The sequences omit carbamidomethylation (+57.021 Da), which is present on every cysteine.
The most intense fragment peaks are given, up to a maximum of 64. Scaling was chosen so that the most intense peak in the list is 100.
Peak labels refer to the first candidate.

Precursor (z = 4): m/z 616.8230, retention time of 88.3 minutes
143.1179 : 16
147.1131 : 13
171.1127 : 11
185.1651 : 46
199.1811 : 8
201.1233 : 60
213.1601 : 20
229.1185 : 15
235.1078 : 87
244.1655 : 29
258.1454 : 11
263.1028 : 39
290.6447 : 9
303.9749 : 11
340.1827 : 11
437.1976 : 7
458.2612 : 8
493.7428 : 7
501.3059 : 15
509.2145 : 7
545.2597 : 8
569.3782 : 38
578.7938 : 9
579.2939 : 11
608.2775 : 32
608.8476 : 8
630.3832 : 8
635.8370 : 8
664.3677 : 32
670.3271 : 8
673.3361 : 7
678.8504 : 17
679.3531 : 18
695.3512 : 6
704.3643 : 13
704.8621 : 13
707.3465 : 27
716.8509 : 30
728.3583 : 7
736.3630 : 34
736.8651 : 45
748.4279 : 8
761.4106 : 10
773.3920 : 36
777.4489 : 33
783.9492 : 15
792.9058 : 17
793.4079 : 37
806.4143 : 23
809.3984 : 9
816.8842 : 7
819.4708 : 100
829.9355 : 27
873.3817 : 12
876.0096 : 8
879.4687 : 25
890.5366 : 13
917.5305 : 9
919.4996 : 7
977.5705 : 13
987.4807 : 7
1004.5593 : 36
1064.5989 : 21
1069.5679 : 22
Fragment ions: y13^2 (773.3920), b6 (608.2775), y12^2 (716.8509), y14^2 (829.9355), b7 (707.3465), y15^2 (879.4687), b8 (806.4143), a7 (679.3531), y1 (147.1131), y2-H2O (258.1454), b9 (919.4996), b5 (509.2145), y11^2 (673.3361)
Proposed peptide: AGHDQVVVLLSDIRDVNVEEEK (90%)
Formula: C105H174N30O38
Calculated mass: 2463.2605 Da
Precursor error: +1.0 ppm
Matched intensity: 20%
Cleavages seen: 8 of 21
Protein: Cytochrome b-245 chaperone 1 (CYBC1, Q3SZM3)
Organism: Bos taurus
Measured neutral mass: 2463.263 Da

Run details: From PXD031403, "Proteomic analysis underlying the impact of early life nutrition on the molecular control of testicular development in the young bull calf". The biological material was derived from Bos taurus. Recorded for this sample: material: testes parenchyma. Protease for the digest: trypsin. Instrument used: Q Exactive. Fragmentation used: HCD.